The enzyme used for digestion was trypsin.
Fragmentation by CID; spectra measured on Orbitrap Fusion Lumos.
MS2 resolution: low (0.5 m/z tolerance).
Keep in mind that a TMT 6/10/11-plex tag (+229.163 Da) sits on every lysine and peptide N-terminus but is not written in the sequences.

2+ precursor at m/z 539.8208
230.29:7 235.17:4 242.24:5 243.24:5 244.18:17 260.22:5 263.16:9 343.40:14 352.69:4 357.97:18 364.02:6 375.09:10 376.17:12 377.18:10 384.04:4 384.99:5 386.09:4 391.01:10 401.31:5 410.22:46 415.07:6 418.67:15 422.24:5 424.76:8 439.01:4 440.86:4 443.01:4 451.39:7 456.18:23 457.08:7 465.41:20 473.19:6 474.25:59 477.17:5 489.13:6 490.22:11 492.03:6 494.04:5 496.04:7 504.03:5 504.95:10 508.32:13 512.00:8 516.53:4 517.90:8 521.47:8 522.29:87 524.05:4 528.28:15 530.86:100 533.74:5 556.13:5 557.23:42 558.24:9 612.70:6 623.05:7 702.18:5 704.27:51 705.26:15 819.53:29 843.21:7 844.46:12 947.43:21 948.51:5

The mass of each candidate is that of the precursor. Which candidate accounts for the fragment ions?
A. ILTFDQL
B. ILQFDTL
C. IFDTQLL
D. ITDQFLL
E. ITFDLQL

It's A: ILTFDQL. Match counts for b and y ions: 10 for A, 4 for B, 4 for C, 2 for D and 4 for E.

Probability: 99%
Annotated peaks: parent-H2O^2 = 530.86 | y4 = 522.29 | b4 = 704.27 | b3 = 557.23 | b5 = 819.53 | b2 = 456.18 | b6 = 947.43 | y3-NH3 = 357.97 | b4 isotope = 705.26 | b1 = 343.40 | y3 = 375.09 | b3 isotope = 558.24 | b2 isotope = 457.08 | b6 isotope = 948.51 | y2 = 260.22